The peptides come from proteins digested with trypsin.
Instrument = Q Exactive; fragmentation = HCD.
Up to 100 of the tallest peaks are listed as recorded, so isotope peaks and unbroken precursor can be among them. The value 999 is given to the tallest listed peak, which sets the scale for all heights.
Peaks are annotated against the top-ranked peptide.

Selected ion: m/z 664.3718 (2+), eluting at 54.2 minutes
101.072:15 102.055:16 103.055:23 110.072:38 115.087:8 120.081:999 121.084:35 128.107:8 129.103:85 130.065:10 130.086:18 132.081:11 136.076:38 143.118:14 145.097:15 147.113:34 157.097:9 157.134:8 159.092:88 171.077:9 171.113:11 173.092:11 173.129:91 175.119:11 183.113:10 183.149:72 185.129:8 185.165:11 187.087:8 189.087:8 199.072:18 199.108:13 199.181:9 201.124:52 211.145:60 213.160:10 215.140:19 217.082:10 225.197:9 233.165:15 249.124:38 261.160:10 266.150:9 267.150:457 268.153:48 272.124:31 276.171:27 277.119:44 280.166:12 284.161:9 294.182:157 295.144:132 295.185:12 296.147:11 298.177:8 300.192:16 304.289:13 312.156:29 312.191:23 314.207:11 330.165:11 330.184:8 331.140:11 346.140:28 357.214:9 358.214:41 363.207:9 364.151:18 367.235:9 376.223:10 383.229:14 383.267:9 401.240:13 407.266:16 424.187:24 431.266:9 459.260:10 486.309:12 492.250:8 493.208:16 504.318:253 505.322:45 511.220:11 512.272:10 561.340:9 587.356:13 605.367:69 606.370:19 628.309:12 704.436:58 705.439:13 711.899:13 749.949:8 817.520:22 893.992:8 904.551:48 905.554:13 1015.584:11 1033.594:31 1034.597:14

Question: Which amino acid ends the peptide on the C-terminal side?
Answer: Lysine (K).

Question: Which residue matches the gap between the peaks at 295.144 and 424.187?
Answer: Gap: 129.043 | Match: glutamate (E) | Residue mass: 129.043

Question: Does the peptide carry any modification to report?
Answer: Negative.

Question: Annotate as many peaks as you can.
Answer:
102.055: imm. E
120.081: imm. F
121.084: imm. F M+1
129.103: y1-H2O
130.086: y1-NH3
147.113: y1
171.113: internal TP-CO
173.129: internal SI-CO
183.113: internal SI-H2O
183.149: internal PI-CO
185.165: internal IV-CO
189.087: internal ES-CO
199.072: internal ES-H2O
199.108: internal TP
201.124: internal SI
211.145: internal PI
213.160: internal IV
217.082: internal ES
233.165: internal IF-CO
249.124: internal FE-CO
261.160: internal IF
267.150: a2
268.153: a2 M+1
276.171: y2-H2O
277.119: internal FE
280.166: internal VTP-H2O
294.182: y2
295.144: b2
295.185: y2 M+1
296.147: b2 M+1
298.177: internal VTP
300.192: internal SIV
312.156: internal ESI-H2O
312.191: internal TPI
314.207: internal IVT
330.165: internal ESI
346.140: internal FES-H2O
358.214: internal PIF
364.151: internal FES
401.240: internal SIVT
407.266: y3
424.187: b3
459.260: internal TPIF
486.309: y4-H2O
493.208: b4-H2O
504.318: y4
505.322: y4 M+1
511.220: b4
587.356: y5-H2O
605.367: y5
606.370: y5 M+1
704.436: y6
705.439: y6 M+1
817.520: y7
904.551: y8
905.554: y8 M+1
1015.584: y9-H2O
1033.594: y9
1034.597: y9 M+1

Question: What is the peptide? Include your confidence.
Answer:
1) FFESIVTPIFK, 0.90